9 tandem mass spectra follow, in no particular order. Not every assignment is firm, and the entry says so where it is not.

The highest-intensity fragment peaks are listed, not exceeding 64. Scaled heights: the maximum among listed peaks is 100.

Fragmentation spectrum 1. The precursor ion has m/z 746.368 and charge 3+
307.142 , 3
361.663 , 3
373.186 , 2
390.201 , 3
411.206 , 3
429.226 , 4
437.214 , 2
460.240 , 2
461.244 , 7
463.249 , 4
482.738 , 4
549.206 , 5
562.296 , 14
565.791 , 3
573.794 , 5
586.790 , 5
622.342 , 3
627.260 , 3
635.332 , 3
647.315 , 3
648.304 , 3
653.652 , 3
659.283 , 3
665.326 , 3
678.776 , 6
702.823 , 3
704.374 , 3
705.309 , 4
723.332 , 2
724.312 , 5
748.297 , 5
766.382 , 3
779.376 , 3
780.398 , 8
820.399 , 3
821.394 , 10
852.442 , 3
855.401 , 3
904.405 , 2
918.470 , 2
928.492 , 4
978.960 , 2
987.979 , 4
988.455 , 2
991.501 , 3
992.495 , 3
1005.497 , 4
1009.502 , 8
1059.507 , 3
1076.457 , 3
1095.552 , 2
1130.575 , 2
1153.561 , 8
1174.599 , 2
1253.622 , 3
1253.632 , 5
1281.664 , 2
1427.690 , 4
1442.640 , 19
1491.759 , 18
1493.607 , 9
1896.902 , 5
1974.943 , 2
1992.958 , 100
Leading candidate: MLPSVRPQDAGTYVC(cam)TATNR
Match confidence: 90%
What each peak is: 361.663: y6^2 | 373.186: y3-17 | 411.206: y7^2 | 461.244: y4 | 562.296: y5 | 705.309: y6-17 | 821.394: y7 | 855.401: y15^2 | 987.979: y18-18^2 | 988.455: y18-17^2 | 1095.552: b10 | 1253.632: b12 | 1974.943: y18-18 | 1992.958: y18

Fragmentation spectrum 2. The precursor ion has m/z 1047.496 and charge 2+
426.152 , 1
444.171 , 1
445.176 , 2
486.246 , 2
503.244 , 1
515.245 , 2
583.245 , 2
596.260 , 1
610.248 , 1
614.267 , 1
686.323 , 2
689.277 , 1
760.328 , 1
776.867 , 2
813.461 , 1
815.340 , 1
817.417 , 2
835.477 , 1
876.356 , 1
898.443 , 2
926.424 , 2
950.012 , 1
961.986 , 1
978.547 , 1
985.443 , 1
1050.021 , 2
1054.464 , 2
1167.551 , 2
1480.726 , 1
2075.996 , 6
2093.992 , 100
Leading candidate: EDAQVAAEILEIADTPSGDK, carrying a sodium ion in place of a proton (+21.982 Da) at an undetermined site
Match confidence: 40%
What each peak is: 444.171: b4 | 503.244: y5 | 596.260: b6-18 | 1054.464: y10 | 1167.551: y11 | 1480.726: y14 | 2093.992: prec

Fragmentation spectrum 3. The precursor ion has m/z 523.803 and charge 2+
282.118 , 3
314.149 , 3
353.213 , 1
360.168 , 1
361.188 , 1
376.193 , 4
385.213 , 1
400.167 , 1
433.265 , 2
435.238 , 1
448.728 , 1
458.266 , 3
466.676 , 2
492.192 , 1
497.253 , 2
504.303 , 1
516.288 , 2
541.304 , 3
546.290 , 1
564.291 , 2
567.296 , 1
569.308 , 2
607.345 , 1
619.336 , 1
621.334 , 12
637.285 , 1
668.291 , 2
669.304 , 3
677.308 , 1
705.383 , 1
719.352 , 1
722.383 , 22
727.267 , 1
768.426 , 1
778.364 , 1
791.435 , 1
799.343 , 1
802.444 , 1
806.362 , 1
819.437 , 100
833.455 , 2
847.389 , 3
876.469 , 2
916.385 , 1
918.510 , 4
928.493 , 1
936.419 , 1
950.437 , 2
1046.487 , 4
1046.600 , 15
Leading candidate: KVPTVSRPY
Match confidence: 99%
What each peak is: 433.265: b8^2 | 435.238: y3 | 621.334: y5 | 722.383: y6 | 819.437: y7 | 918.510: y8 | 1046.600: prec

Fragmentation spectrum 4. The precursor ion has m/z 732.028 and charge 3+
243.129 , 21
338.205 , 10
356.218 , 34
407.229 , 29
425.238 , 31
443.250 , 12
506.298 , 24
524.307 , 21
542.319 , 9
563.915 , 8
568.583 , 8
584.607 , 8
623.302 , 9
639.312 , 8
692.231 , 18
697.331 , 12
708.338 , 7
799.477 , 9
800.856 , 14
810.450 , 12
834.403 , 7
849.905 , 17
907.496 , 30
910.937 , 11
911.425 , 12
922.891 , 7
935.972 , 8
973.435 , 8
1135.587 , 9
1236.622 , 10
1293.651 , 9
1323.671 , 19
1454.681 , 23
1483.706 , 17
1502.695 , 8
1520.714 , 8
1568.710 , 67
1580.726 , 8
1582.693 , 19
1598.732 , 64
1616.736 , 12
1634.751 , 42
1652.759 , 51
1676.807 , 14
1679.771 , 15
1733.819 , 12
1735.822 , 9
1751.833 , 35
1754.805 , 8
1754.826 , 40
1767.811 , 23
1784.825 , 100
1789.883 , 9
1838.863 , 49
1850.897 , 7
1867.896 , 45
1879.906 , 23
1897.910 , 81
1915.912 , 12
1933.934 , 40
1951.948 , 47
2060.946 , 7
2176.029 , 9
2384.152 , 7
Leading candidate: no confident match

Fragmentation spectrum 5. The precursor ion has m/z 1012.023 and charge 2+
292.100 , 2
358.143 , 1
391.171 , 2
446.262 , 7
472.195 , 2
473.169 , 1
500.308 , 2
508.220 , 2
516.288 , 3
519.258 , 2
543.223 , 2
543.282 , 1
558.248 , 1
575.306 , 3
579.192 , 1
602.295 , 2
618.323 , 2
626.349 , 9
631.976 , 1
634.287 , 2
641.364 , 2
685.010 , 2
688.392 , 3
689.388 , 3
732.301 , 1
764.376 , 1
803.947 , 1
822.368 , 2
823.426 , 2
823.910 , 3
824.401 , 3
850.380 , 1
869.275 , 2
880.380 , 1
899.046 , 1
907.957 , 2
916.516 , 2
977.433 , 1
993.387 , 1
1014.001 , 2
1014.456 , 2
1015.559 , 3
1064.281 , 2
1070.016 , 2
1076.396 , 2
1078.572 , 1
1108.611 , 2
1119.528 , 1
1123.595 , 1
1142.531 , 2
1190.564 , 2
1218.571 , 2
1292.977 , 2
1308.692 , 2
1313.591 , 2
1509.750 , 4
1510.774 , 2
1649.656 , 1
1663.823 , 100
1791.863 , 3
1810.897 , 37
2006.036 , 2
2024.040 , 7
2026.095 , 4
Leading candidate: VLFPGNSTQYN(deam)ILEGLEK
Match confidence: 50%
Also possible: VLFPGNSTQ(deam)YNILEGLEK (25%); VLFPGN(deam)STQYNILEGLEK (15%)
What each peak is (first sequence): 446.262: y4 | 575.306: y5 | 688.392: y6 | 823.910: y15-17^2 | 1509.750: y13 | 1663.823: y15 | 1810.897: y16

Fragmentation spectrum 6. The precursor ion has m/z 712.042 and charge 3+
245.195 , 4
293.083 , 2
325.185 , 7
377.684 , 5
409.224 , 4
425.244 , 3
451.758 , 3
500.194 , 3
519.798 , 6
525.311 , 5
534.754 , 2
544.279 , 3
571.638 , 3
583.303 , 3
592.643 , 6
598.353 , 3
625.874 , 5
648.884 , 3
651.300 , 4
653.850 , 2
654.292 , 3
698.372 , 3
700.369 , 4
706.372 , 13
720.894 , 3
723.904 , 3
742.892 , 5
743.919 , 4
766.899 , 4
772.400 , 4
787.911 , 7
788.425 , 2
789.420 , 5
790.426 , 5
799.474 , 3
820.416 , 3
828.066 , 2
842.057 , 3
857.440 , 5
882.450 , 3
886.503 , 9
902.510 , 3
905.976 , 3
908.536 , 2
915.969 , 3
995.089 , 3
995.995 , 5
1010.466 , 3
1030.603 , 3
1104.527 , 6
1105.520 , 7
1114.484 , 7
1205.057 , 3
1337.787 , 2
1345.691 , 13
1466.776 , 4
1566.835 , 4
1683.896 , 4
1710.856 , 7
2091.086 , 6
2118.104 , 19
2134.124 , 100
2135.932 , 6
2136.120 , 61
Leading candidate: (+26)-QGIVHLDLKPENIMC(cam)VNK
Match confidence: 35%
What each peak is: 325.185: b3 | 451.758: b8^2 | 544.279: b5-17 | 651.300: y5 | 706.372: prec-17^3 | 772.400: b7-17 | 789.420: b7 | 790.426: b7 isotope | 902.510: b8 | 1030.603: b9 | 1104.527: y9 | 1345.691: y11 | 1466.776: b13-17 | 1710.856: y14 | 2134.124: prec

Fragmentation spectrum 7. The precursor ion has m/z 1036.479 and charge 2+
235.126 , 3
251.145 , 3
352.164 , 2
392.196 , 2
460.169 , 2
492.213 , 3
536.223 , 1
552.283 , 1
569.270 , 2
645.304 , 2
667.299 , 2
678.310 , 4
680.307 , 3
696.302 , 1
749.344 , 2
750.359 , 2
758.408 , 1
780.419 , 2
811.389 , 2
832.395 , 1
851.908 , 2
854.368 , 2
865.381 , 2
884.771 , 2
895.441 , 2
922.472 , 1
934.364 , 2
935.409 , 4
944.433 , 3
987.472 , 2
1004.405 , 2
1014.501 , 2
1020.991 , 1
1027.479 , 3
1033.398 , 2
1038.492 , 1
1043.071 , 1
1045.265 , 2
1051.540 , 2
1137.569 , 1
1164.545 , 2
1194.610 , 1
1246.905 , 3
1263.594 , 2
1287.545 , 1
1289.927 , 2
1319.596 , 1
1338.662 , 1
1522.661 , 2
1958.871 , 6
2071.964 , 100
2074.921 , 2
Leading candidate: IHVSDQELQSAN(deam)ASVDDSR
Match confidence: 85%
What each peak is: 492.213: y4 | 552.283: b5 | 569.270: b10^2 | 678.310: y6 | 749.344: y7 | 922.472: b8 | 935.409: y9 | 1027.479: prec-18^2 | 1137.569: b10 | 1263.594: y12 | 1958.871: y18 | 2071.964: prec

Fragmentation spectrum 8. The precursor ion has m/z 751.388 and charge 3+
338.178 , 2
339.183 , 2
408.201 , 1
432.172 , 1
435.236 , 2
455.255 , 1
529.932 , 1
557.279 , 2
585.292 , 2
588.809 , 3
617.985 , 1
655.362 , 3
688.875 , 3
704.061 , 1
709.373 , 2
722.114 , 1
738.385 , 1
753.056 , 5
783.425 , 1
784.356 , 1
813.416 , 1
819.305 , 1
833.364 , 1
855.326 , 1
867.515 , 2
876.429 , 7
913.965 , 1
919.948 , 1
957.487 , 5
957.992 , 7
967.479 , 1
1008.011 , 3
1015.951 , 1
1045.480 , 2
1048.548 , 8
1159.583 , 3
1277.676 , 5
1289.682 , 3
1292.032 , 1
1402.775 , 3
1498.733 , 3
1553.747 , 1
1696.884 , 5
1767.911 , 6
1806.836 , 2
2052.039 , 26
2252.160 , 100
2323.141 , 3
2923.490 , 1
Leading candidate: TVHFAVVITDGHVTGSPC(cam)GGIK
Match confidence: 90%
What each peak is: 338.178: b3 | 585.292: y12^2 | 655.362: b6 | 688.875: b13^2 | 867.515: b8 | 876.429: y9 | 957.487: y10-18 | 957.992: y19^2 | 1277.676: b12 | 1498.733: y15 | 1696.884: y17 | 1767.911: y18 | 2052.039: y20 | 2252.160: prec

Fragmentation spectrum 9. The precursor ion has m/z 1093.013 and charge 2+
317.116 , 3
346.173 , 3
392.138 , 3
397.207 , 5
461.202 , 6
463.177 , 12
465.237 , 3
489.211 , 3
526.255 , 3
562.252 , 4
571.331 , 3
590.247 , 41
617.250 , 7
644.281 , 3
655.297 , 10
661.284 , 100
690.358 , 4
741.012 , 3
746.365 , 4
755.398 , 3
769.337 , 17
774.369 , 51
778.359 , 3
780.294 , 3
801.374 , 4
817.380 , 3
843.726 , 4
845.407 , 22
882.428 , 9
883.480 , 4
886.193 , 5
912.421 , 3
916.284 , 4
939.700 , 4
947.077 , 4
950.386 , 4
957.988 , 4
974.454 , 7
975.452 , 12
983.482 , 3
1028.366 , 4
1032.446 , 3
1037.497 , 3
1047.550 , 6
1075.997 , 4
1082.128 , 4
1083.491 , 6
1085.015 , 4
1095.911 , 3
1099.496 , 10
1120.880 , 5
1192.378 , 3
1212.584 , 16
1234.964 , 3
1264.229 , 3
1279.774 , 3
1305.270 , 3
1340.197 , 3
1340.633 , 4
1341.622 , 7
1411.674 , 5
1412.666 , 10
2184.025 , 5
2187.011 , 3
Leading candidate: (+26)-TAFDEAIAELDTLNEESYK
Match confidence: 90%
What each peak is: 346.173: b3 | 397.207: y3 | 461.202: b4 | 526.255: y4 | 562.252: a5 | 590.247: b5 | 655.297: y5 | 661.284: b6 | 769.337: y6 | 774.369: b7 | 845.407: b8 | 882.428: y7 | 974.454: b9 | 983.482: y8 | 1340.633: y11 | 1411.674: y12

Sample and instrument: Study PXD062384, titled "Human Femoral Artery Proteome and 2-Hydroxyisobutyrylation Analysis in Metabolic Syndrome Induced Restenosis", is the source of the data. The sample was sourced from Homo sapiens. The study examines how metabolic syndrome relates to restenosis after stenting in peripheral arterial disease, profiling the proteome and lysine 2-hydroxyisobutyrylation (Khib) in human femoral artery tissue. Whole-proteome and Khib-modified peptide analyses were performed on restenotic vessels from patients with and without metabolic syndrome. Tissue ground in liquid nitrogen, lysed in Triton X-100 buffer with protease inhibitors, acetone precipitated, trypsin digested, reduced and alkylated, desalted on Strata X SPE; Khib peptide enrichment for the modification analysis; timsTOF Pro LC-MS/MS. Enzyme: trypsin. Mass spectrometer: timsTOF Pro. Fragment peaks have been charge-reduced to 1+ wherever their charge could be determined.